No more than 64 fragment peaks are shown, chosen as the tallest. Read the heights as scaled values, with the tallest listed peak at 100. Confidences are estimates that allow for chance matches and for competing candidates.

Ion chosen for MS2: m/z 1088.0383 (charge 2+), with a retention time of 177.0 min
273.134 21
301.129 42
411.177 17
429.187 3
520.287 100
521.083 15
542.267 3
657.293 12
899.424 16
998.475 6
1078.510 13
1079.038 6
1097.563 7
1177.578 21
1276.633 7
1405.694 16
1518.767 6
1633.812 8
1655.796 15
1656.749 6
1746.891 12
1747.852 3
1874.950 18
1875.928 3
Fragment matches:
* 520.287 = y4
* 301.129 = b2
* 1177.578 = y10
* 273.134 = a2
* 1874.950 = y16
* 411.177 = b3-H2O
* 899.424 = b7
* 1405.694 = y12
* 1655.796 = b14
* 1078.510 = y9
* 1746.891 = y15
* 657.293 = b5
* 1633.812 = y14
* 1276.633 = y11
* 1097.563 = b9
* 998.475 = b8
* 1518.767 = y13
* 1079.038 = p-H2O(2+)
* 429.187 = b3
* 542.267 = b4
ID: HYQLDLEVVNTEVDPTFR (0.99)
PTMs: none; Share of listed intensity explained: 93%; Bonds covered: 9 of 17; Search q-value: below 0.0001; Source protein: Phosphoglucomutase (pgm, Q88GY7); Precursor neutral mass: 2174.062 Da; Order not shown by the fragments: H1-Y2, N10-D14, P15-R18

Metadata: Sample species: Pseudomonas putida KT2440. Experimental condition: strain: PaW85 (KT2440 isogenic); material: whole cells; genotype: rluA deletion; medium: M9 glucose + casamino acids; time: mid-log phase. Peptides were generated by digestion with trypsin. Source instrument: LTQ Orbitrap XL.